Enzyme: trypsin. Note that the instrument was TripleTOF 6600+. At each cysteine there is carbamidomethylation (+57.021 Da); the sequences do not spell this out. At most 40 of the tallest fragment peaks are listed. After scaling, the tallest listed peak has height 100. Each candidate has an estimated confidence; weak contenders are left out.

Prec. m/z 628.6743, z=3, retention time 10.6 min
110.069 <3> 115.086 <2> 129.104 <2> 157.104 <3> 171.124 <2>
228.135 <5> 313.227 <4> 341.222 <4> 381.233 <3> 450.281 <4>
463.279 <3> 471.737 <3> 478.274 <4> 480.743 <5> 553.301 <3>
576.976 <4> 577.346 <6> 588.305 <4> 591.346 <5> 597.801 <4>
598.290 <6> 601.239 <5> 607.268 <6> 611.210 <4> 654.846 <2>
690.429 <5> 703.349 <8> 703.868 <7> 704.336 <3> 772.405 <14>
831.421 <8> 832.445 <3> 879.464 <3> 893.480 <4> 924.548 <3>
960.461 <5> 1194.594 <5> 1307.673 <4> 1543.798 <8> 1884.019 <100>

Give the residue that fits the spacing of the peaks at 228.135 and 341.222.
Delta = 113.087; match: leucine or isoleucine (L/I) (residue mass 113.084).

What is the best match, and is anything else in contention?
  VGAIHVIPHEKDEGLNR | 0.99

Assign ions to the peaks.
y5 (588.305), y6 (703.349), y7 (831.421), y8 (960.461), y8(2+) (480.743), y10 (1194.594), y10(2+) (597.801), y11 (1307.673), y12(2+) (703.868), y13 (1543.798), y13(2+) (772.405), b3 (228.135), b4 (341.222), b5 (478.274), b6 (577.346), b7 (690.429), b9 (924.548), b11(2+) (591.346), y8-H2O(2+) (471.737), a2 (129.104), a4 (313.227), a5 (450.281), p (1884.019), Imm-H (110.069)